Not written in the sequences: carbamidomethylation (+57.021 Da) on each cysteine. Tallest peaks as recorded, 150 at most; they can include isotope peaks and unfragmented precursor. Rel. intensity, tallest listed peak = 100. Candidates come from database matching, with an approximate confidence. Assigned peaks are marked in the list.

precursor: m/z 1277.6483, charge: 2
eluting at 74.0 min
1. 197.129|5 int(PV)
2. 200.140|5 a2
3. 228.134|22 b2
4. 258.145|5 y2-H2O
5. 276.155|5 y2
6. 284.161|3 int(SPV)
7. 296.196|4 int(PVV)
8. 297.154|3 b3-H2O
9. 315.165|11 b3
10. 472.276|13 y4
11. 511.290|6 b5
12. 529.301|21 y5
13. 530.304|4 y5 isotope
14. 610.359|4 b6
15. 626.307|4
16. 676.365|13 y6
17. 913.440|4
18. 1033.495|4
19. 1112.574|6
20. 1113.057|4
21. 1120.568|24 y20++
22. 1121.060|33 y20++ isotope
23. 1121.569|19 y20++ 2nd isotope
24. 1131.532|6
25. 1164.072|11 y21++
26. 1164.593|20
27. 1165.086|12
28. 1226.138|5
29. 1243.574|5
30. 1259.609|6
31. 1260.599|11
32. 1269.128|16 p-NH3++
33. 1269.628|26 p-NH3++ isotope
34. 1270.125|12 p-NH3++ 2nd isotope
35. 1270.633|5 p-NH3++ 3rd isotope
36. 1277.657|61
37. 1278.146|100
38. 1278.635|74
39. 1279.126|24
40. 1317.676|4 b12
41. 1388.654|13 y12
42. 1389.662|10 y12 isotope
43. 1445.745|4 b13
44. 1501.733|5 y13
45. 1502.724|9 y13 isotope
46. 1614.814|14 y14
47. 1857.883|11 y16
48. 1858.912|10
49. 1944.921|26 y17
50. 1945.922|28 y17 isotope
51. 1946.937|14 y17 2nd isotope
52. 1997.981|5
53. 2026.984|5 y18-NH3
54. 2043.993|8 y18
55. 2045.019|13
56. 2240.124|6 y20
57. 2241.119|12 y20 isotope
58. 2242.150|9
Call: NLSPVVSNELLEQAFSQFGPVEK + a sodium ion in place of a proton (+21.982 Da) (site open)
Estimated probability: 0.90
Also possible: none close
Species: Homo sapiens
Precursor neutral mass: 2553.282 Da

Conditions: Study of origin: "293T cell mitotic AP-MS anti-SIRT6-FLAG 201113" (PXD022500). Taxon: Homo sapiens. Experimental condition: strain: HEK293T; material: cells; treatment: paclitaxel (mitotic arrest); time: mitosis; medium: DMEM with 10% fetal bovine serum; extract: anti-FLAG immunoprecipitation, in-gel digest. Peptides were generated by digestion with trypsin. Instrument: Q Exactive HF (fragmentation by HCD).